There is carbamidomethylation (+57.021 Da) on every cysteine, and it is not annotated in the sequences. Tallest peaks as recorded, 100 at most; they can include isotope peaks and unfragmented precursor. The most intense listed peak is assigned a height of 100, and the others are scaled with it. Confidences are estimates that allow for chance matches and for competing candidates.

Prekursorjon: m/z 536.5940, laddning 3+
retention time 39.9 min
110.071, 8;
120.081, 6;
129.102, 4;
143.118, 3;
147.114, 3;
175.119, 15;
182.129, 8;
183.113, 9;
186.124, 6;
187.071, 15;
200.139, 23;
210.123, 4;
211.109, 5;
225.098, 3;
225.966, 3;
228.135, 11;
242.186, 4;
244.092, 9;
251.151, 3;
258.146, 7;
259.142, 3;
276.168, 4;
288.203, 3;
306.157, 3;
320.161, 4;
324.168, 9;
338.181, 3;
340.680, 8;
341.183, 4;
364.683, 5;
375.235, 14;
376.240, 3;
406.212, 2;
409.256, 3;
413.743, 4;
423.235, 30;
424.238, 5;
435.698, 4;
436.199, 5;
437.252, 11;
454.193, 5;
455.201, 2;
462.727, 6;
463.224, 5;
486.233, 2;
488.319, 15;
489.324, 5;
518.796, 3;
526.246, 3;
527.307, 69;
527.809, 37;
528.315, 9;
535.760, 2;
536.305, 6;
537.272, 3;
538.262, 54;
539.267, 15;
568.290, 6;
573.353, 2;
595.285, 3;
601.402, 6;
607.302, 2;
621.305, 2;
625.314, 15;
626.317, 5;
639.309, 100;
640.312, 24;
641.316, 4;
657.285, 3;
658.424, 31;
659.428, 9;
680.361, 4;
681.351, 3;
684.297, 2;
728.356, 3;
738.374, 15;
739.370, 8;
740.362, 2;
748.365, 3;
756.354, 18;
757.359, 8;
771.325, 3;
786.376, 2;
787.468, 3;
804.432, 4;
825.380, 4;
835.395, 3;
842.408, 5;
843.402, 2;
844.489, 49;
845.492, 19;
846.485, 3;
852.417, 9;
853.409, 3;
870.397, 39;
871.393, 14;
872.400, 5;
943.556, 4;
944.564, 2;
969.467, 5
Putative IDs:
- VSHLMGMNVTDFTR: 99%
PTMs: none
Formula: C68H110N20O21S2
Calculated mass: 1606.7596 Da
Explained intensity: 49%
Cleavages seen: 11 of 13
Residues the ladder does not order: V1-H3
Annotation: 110.071 -> immonium H, 120.081 -> immonium F, 175.119 -> y1+, 210.123 -> b4-H2O++, 225.098 -> int(SH), 251.151 -> int(HL), 259.142 -> y2-NH3+, 276.168 -> y2+, 306.157 -> b3-H2O+, 320.161 -> y5++, 324.168 -> b3+, 338.181 -> int(SHL), 406.212 -> y3-NH3+, 409.256 -> a4+, 423.235 -> y3+, 424.238 -> y3+ isotope, 435.698 -> b8++, 437.252 -> b4+, 538.262 -> y4+, 539.267 -> y4+ isotope, 568.290 -> b5+, 607.302 -> b6-H2O+, 621.305 -> y5-H2O+, 625.314 -> b6+, 626.317 -> b6+ isotope, 639.309 -> y5+, 640.312 -> y5+ isotope, 641.316 -> y5+ 2nd isotope, 728.356 -> a7+, 738.374 -> y6+, 756.354 -> b7+, 757.359 -> b7+ isotope, 835.395 -> y7-NH3+, 842.408 -> a8+, 852.417 -> y7+, 870.397 -> b8+, 871.393 -> b8+ isotope, 872.400 -> b8+ 2nd isotope, 969.467 -> b9+
Likely co-fragmented peptide: QVGEGLLSIR (2+), giving 228.135 -> b2+, 288.203 -> y2+, 375.235 -> y3+, 488.319 -> y4+, 601.402 -> y5+, 658.424 -> y6+, 787.468 -> y7+, 844.489 -> y8+, 943.556 -> y9+

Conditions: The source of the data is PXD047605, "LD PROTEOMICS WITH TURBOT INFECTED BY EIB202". The biological material was derived from Scophthalmus maximus. Sample conditions: material: liver lipid droplets; time: 48 hours post-injection; treatment: PBS injection (control). The protease here was trypsin. Spectra were recorded on Q Exactive HF using HCD fragmentation.